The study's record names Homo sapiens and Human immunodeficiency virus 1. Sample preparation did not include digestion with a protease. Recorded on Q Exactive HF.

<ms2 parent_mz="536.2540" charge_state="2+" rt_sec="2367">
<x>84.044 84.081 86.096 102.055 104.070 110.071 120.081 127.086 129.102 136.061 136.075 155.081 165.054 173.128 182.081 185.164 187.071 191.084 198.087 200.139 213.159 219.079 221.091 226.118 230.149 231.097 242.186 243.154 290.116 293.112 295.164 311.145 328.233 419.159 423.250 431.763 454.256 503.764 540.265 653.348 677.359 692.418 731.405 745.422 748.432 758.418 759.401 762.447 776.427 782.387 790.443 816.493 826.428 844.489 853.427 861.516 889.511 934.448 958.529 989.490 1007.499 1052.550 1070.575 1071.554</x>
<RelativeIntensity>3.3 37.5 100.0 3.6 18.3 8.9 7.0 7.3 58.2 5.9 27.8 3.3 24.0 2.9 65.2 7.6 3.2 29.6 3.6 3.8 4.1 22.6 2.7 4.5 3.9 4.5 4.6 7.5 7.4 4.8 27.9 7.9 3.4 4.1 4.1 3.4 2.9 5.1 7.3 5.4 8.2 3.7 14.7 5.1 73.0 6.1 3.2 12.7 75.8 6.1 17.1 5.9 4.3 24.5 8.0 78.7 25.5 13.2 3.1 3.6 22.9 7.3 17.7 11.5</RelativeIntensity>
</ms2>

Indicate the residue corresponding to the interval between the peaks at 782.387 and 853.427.
They sit 71.040 apart, and that matches alanine (A) (residue mass 71.037).

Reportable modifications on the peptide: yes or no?
Reportable modification: yes; oxidation on M1.

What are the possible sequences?
M[+15.9949]AAEIKTEY (confident, 99%)

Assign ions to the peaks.
- imm E-H2O, 84.04
- imm K-NH3, 84.08
- imm L/I, 86.10
- imm E, 102.06
- imm Y, 136.08
- b2-CH4SO, 155.08
- y1, 182.08
- a2, 191.08
- b2, 219.08
- b3-CH4SO, 226.12
- b3, 290.12
- y2-H2O, 293.11
- b4, 419.16
- y4, 540.27
- y5, 653.35
- y6, 782.39
- b8-CH4SO, 826.43
- y7, 853.43

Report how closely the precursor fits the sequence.
Error -1.8 ppm vs. calculated m/z 536.2550.

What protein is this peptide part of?
Ferroptosis suppressor protein 1 (AIFM2, Q9BRQ8, Homo sapiens), residues 157 to 165.

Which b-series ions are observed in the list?
b2, b3 and b4.